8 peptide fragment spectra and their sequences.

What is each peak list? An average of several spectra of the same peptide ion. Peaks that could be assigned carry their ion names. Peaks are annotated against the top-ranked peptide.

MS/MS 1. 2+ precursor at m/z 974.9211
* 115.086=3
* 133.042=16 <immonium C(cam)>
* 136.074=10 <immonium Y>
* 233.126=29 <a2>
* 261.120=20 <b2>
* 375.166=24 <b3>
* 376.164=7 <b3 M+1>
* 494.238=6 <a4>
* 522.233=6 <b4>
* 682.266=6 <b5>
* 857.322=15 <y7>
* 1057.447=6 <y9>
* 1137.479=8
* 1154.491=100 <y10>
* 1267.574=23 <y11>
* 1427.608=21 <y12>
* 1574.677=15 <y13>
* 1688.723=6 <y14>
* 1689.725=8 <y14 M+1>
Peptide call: PYNFC[Carbamidomethyl]LPSLSC[Carbamidomethyl]RTSC[Carbamidomethyl]S
P(correct): 0.90

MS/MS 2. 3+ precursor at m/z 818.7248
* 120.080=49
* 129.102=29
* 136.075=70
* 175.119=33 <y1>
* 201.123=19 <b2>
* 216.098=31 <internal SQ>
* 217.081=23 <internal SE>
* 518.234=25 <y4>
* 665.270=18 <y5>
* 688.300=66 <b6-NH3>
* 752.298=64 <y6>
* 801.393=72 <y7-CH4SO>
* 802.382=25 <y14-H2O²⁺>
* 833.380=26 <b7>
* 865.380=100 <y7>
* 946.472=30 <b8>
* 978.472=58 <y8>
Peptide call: LSQM[Oxidation]QTQISETNVILSM[Oxidation]DNNR
P(correct): 0.90

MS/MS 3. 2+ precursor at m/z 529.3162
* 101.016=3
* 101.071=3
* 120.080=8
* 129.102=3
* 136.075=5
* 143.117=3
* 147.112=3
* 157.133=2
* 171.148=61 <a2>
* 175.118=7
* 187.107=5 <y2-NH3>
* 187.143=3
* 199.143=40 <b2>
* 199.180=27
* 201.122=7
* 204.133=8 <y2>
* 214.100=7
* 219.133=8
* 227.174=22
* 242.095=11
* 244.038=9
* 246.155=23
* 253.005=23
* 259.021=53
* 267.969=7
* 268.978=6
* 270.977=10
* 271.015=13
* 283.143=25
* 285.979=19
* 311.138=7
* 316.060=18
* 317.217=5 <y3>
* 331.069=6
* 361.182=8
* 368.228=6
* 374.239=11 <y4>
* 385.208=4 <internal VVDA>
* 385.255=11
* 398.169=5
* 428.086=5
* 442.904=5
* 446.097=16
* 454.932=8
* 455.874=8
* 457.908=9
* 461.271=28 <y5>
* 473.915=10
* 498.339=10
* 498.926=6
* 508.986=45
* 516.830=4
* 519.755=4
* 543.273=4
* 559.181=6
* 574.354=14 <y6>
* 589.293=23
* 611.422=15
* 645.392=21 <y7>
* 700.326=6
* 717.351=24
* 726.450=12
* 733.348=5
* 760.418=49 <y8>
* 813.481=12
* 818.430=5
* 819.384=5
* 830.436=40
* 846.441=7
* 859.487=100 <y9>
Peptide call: VVVDALSGLKG
P(correct): 0.99

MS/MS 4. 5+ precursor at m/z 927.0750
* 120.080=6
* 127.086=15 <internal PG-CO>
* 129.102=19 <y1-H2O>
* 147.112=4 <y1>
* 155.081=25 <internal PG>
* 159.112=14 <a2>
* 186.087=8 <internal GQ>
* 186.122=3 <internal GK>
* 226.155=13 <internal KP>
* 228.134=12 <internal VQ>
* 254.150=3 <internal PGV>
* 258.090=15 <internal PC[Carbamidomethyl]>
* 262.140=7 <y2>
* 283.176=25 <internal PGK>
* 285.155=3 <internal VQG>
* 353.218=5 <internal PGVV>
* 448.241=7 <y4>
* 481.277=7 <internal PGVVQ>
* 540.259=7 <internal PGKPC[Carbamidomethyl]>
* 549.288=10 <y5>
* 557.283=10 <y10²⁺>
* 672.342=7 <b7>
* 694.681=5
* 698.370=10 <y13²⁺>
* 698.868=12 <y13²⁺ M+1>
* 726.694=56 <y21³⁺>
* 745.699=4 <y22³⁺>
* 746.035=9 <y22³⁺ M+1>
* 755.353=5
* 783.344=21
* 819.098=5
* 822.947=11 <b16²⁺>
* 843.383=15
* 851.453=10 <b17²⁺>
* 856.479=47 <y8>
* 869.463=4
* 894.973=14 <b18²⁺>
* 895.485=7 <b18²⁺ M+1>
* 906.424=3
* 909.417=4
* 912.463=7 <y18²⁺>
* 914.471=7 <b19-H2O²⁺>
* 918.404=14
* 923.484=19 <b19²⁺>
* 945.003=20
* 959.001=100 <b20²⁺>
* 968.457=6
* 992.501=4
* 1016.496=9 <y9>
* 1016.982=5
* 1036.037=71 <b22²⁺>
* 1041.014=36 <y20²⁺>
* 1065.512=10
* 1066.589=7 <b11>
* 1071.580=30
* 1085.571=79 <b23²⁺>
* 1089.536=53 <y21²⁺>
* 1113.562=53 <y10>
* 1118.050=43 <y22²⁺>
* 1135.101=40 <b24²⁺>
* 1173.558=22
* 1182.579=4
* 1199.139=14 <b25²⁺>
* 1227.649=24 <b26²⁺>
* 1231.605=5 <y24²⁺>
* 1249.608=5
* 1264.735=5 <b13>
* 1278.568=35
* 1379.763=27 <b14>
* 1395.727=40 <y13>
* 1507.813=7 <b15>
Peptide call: SVSGGQRPVVVVVDQHGSGAPGVVQGPPC[Carbamidomethyl]SNGGLPGKPC[Carbamidomethyl]PPITSVDK
P(correct): 0.99

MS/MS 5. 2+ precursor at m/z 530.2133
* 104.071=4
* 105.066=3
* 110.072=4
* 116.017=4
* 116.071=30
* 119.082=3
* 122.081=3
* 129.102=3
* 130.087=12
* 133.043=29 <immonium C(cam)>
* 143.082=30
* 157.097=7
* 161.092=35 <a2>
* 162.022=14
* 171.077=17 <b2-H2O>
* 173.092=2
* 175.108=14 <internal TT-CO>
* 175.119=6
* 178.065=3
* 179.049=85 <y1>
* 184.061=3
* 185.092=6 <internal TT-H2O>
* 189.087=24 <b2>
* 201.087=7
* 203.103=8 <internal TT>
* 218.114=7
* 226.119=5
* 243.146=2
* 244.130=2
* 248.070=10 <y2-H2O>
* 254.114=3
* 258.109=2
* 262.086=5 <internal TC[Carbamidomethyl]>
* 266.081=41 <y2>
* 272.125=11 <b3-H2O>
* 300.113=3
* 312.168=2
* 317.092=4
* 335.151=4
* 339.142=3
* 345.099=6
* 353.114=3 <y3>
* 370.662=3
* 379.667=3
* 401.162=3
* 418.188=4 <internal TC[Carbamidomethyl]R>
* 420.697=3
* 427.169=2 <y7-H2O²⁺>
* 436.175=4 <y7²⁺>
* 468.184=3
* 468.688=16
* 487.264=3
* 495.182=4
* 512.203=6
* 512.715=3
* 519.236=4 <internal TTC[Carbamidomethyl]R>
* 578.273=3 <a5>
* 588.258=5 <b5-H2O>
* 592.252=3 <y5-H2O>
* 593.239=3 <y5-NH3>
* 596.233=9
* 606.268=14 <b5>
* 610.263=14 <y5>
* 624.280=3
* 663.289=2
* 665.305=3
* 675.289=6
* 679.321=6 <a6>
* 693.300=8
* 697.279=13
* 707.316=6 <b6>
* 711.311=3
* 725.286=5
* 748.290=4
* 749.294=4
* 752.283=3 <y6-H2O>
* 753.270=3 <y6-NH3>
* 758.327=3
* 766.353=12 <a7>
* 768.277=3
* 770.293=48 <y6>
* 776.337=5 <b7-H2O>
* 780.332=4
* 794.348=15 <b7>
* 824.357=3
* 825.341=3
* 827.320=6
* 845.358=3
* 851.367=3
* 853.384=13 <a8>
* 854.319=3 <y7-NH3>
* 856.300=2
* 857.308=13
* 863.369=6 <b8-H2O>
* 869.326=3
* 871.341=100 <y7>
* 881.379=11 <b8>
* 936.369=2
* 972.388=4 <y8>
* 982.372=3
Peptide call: STTC[Carbamidomethyl]RTSSC[Carbamidomethyl]
P(correct): 0.99

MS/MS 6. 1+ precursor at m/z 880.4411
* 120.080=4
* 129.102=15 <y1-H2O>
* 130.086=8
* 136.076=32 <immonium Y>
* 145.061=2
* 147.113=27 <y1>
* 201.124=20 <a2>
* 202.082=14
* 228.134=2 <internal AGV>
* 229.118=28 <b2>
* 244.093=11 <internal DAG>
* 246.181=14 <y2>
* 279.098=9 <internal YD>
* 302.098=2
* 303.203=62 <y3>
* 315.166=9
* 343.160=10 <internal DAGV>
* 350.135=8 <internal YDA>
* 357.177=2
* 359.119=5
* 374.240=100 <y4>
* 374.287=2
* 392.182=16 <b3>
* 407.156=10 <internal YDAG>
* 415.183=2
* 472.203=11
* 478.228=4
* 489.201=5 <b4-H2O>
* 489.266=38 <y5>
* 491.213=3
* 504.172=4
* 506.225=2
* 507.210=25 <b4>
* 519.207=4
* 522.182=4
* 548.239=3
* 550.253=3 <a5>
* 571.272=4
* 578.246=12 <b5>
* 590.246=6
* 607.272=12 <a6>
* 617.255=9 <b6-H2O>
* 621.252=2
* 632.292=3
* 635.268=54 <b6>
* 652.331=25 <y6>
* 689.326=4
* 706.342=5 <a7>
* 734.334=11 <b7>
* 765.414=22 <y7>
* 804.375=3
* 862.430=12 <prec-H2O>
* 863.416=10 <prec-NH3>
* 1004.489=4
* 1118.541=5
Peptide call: DLYDAGVK
P(correct): 0.99

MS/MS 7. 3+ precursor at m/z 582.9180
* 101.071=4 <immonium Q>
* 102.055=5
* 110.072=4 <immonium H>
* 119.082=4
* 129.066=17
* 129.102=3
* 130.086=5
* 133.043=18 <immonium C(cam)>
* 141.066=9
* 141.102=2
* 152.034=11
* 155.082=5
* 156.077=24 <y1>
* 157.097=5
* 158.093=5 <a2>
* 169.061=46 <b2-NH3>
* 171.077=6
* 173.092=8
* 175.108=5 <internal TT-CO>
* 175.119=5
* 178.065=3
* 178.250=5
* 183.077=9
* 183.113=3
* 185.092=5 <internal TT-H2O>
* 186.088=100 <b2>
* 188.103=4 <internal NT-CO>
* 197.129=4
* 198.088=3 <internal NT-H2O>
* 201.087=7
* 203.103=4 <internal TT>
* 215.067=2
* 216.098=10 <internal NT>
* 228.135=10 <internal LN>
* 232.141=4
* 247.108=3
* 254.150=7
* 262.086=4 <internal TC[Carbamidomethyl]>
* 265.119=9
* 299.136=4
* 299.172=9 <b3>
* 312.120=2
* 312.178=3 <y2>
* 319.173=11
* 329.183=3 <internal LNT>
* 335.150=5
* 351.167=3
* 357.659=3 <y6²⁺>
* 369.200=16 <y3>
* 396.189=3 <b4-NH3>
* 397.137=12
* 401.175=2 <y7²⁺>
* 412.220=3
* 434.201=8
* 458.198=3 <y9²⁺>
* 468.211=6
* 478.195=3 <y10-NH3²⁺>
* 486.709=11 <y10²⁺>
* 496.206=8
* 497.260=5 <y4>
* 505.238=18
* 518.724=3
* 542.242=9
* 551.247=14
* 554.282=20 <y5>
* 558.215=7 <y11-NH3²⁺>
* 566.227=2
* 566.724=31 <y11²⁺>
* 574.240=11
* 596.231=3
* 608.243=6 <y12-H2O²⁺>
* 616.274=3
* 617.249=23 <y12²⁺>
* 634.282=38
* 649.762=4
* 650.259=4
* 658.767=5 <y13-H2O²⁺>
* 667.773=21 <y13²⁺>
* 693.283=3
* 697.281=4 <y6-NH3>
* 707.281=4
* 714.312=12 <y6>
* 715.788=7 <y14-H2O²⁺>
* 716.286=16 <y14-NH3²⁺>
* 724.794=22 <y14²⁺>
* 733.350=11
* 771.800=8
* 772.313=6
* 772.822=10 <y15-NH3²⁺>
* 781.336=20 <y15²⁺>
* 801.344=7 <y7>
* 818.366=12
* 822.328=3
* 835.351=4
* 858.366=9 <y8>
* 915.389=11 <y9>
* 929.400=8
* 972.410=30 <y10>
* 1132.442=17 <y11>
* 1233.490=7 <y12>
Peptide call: GQLNTTC[Carbamidomethyl]GGGSC[Carbamidomethyl]GQGRH
P(correct): 0.99

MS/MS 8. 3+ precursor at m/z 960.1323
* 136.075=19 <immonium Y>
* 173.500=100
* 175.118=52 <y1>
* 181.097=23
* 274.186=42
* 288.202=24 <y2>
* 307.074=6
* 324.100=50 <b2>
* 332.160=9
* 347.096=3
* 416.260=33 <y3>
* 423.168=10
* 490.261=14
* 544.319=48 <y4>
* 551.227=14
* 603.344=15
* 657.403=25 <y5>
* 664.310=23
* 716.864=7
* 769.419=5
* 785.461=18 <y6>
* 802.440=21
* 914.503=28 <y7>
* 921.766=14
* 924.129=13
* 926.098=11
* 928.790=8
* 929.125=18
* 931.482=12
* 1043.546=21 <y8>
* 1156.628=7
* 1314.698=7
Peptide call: YC[Carbamidomethyl]NQLQQIQDQIGVM[Oxidation]EEQLQQIR
P(correct): 0.90

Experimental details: Sample: Homo sapiens. MS/MS fragmentation: HCD.